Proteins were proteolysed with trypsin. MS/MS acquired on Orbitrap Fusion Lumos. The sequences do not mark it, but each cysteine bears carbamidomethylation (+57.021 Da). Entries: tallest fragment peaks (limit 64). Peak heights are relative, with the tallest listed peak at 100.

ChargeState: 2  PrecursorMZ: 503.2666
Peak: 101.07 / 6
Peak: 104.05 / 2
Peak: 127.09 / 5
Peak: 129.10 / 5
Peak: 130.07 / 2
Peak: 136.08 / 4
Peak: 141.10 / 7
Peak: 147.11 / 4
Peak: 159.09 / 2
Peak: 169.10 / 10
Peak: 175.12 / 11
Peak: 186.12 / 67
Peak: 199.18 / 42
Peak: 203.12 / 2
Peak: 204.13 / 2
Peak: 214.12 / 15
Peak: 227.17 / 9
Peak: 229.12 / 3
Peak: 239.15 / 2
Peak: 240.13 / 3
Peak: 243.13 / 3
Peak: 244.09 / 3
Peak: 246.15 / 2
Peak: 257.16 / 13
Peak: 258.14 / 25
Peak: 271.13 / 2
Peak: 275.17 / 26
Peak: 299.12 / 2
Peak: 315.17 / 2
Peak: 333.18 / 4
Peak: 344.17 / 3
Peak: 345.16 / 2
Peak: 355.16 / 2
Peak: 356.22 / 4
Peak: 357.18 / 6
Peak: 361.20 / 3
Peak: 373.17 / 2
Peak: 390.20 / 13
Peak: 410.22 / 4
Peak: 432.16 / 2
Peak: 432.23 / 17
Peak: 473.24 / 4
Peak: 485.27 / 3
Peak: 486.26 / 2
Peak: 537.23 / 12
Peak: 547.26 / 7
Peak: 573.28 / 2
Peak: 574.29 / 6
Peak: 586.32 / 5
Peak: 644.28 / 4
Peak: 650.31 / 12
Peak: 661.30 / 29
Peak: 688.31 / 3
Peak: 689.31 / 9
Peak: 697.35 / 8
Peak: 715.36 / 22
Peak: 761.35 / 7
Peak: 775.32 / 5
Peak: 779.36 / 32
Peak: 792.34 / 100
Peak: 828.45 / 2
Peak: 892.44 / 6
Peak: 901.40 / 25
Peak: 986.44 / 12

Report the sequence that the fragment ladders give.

The precursor, m/z 503.2666 with charge state 2+, has neutral mass 1004.519 Da.

y ladder (C-terminus first), start = water + proton (19.018):
y1 147.11: +128.09 = K
y2 204.13: +57.02 = G
y3 333.18: +129.05 = E
y5 537.23: +204.05 = maybe G + M(+15.99); order not shown
y6 650.31: +113.08 = L/I
y7 779.36: +129.05 = E
y8 892.44: +113.08 = L/I
How far from the last y ion to MH+? 113.09 = L/I

Reading from the N-terminal end, the b series starts at a proton (1.007):
b2 227.17: +226.16 = perhaps L/I + L/I
b3 356.22: +129.05 = E

Putting the steps together: LLEL<204.05>EGK. This is not a full sequence. Any L could be I.

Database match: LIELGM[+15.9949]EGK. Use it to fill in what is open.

GM[+15.9949] weighs 204.057, for the gap of 204.05.
Total: 1004.521 Da calculated, 1004.519 Da from the precursor.

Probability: 95%
Labelled peaks: 104.05 = immonium M, 129.10 = y1-18, 147.11 = y1, 186.12 = y2-18, 199.18 = a2, 204.13 = y2, 227.17 = b2, 315.17 = y3-18, 333.18 = y3, 356.22 = b3, 473.24 = y5-64, 537.23 = y5, 586.32 = y6-64, 650.31 = y6, 715.36 = y7-64, 761.35 = y7-18, 779.36 = y7, 828.45 = y8-64, 892.44 = y8